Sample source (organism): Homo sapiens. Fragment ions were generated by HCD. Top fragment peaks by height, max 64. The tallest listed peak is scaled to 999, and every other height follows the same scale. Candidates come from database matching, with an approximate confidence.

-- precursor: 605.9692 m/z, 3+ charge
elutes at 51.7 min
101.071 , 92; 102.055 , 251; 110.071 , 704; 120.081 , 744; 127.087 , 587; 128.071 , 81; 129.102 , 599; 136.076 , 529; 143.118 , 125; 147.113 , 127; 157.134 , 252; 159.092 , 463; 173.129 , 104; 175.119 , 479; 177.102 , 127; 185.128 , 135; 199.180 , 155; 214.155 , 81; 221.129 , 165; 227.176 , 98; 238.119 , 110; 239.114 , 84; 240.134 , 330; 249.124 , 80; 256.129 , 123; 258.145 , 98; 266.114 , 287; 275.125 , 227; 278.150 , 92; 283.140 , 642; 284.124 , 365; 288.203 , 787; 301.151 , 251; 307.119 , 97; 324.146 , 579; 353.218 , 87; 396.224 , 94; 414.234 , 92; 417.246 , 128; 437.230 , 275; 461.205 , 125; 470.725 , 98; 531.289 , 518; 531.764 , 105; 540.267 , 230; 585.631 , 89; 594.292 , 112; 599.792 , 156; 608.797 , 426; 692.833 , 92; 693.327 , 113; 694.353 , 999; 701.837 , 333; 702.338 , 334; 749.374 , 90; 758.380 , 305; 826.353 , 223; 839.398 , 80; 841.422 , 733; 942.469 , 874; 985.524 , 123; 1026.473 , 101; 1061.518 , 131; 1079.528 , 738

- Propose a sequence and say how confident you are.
  [Carbamyl]-EKIWHHTFYNELR, probability 0.99

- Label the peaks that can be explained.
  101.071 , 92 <unknown>; 102.055 , 251 <imm. E>; 110.071 , 704 <imm. H>; 120.081 , 744 <imm. F>; 127.087 , 587 <unknown>; 128.071 , 81 <unknown>; 129.102 , 599 <unknown>; 136.076 , 529 <imm. Y>; 143.118 , 125 <unknown>; 147.113 , 127 <unknown>; 157.134 , 252 <unknown>; 159.092 , 463 <imm. W>; 173.129 , 104 <unknown>; 175.119 , 479 <y1>; 177.102 , 127 <unknown>; 185.128 , 135 <unknown>; 199.180 , 155 <unknown>; 214.155 , 81 <unknown>; 221.129 , 165 <int TF-CO>; 227.176 , 98 <unknown>; 238.119 , 110 <unknown>; 239.114 , 84 <int HT>; 240.134 , 330 <unknown>; 249.124 , 80 <int TF>; 256.129 , 123 <unknown>; 258.145 , 98 <unknown>; 266.114 , 287 <unknown>; 275.125 , 227 <int HH>; 278.150 , 92 <unknown>; 283.140 , 642 <b2-H2O>; 284.124 , 365 <b2-NH3>; 288.203 , 787 <y2>; 301.151 , 251 <b2>; 307.119 , 97 <unknown>; 324.146 , 579 <int WH>; 353.218 , 87 <unknown>; 396.224 , 94 <b3-H2O>; 414.234 , 92 <b3>; 417.246 , 128 <y3>; 437.230 , 275 <int IWH>; 461.205 , 125 <int WHH>; 470.725 , 98 <unknown>; 531.289 , 518 <y4>; 531.764 , 105 <unknown>; 540.267 , 230 <y8^2>; 585.631 , 89 <unknown>; 594.292 , 112 <unknown>; 599.792 , 156 <y9-H2O^2>; 608.797 , 426 <y9^2>; 692.833 , 92 <y10-H2O^2>; 693.327 , 113 <y10-NH3^2>; 694.353 , 999 <y5>; 701.837 , 333 <y10^2>; 702.338 , 334 <y10^2 isotope>; 749.374 , 90 <y11-H2O^2>; 758.380 , 305 <y11^2>; 826.353 , 223 <unknown>; 839.398 , 80 <unknown>; 841.422 , 733 <y6>; 942.469 , 874 <y7>; 985.524 , 123 <unknown>; 1026.473 , 101 <unknown>; 1061.518 , 131 <y8-H2O>; 1079.528 , 738 <y8>

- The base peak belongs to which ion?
  The signal at m/z 694.353 corresponds to y5, namely the last 5 residues (YNELR), charge 1+.

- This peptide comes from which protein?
  Actin, cytoplasmic 2 (ACTG1, P63261), residues 83 to 95 (other genes whose proteins hold it: 8).

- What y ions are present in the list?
  y1, y2, y3, y4, y5, y6, y7, y8, y9, y10 and y11.